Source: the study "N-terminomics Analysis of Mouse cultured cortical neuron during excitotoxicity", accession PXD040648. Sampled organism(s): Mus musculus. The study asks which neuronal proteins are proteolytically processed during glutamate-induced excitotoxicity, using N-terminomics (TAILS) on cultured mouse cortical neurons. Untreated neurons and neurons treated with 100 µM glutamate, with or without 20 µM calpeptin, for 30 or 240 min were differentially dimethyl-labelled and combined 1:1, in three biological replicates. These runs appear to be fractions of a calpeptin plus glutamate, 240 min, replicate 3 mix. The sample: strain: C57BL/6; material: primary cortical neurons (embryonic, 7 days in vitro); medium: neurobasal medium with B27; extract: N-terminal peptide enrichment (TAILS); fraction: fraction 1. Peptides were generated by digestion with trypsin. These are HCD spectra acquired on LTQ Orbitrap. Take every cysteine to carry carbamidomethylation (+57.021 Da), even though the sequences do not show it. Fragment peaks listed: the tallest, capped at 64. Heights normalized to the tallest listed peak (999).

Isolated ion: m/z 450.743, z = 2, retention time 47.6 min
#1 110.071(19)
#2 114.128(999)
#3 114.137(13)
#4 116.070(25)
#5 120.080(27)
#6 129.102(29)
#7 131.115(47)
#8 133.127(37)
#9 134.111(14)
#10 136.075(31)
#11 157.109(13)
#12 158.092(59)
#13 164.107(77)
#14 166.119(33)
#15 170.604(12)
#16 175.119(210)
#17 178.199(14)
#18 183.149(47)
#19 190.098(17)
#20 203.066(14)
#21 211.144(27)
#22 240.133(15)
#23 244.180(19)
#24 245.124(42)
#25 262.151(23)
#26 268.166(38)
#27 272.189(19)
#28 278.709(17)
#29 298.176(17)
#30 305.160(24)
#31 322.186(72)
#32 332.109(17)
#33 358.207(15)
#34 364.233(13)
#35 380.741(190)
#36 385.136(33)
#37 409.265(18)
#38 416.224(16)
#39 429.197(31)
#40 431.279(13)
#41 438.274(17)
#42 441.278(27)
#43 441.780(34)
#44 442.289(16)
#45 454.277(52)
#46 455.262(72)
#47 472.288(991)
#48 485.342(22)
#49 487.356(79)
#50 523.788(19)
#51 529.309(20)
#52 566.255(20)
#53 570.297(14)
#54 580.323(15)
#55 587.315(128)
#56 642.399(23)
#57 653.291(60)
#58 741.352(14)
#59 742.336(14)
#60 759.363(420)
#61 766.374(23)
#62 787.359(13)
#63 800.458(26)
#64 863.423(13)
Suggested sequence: (me2)-LGDDPLSR [probable]
Modified residues: dimethylation on the N-terminus; Bond coverage: 5 of 7; From protein: Eukaryotic translation initiation factor 3 subunit A (Eif3a, P23116); Position in protein: 878-885; Protein's organism: Mus musculus; Precursor neutral mass: 899.471 Da; Order taken from the database: G2-D3, P5-L6
Fragment ions: {"114.128": "a1", "472.288": "y4", "759.363": "y7", "175.119": "y1", "587.315": "y5", "455.262": "y4-NH3", "158.092": "y1-NH3", "454.277": "y4-H2O", "183.149": "int PL-CO", "245.124": "y2-NH3", "385.136": "int GDDP", "429.197": "b4", "211.144": "int PL", "262.151": "y2", "298.176": "int PLS", "358.207": "y3-NH3", "742.336": "y7-NH3", "741.352": "y7-H2O", "157.109": "y1-H2O"}